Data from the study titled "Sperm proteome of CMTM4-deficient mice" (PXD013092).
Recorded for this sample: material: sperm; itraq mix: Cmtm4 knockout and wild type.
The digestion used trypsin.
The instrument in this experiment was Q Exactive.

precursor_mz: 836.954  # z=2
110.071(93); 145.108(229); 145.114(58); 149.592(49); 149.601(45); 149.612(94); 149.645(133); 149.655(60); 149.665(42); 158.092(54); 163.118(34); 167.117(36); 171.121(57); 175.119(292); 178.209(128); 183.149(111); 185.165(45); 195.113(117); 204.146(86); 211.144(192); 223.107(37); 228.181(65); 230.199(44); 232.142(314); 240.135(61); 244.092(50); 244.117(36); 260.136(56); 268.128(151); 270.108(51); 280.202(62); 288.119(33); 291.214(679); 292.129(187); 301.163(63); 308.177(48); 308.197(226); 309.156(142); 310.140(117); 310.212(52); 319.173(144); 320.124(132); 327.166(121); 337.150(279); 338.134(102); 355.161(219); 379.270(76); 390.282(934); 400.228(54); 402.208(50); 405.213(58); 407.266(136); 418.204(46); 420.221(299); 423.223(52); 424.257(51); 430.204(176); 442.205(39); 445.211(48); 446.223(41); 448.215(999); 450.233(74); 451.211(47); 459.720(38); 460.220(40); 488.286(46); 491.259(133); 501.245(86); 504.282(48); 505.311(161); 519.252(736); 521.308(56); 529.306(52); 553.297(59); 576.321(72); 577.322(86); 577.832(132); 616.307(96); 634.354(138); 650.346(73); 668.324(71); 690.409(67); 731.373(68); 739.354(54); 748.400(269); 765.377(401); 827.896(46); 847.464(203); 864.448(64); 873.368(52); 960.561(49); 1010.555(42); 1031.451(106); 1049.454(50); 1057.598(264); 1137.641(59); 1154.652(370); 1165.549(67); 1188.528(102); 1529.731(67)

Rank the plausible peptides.
[iTRAQ4plex]-SSEAPPLVNEDVK[iTRAQ4plex]
Match probability: 0.99

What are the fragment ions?
mz,ion
291.214,y1+
390.282,y2+
505.311,y3+
634.354,y4+
748.400,y5+
847.464,y6+
960.561,y7+
1057.598,y8+
529.306,y8++
1154.652,y9+
577.832,y9++
232.142,b1+
319.173,b2+
448.215,b3+
519.252,b4+
616.307,b5+
488.286,y3-NH3+
731.373,y5-NH3+
1137.641,y9-NH3+
301.163,b2-H2O+
430.204,b3-H2O+
501.245,b4-H2O+
204.146,a1+
420.221,a3+
491.259,a4+
167.117,int. PP-CO
183.149,int. PL-CO
195.113,int. PP
211.144,int. PL
244.092,int. NE
270.108,int. SEA-H2O
288.119,int. SEA
308.197,int. PPL
310.212,int. PLV
407.266,int. PPLV
424.257,int. PLVN
521.308,int. PPLVN
553.297,int. PLVNE
668.324,int. PLVNED
145.108,cleaved tag

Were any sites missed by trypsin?
No, none.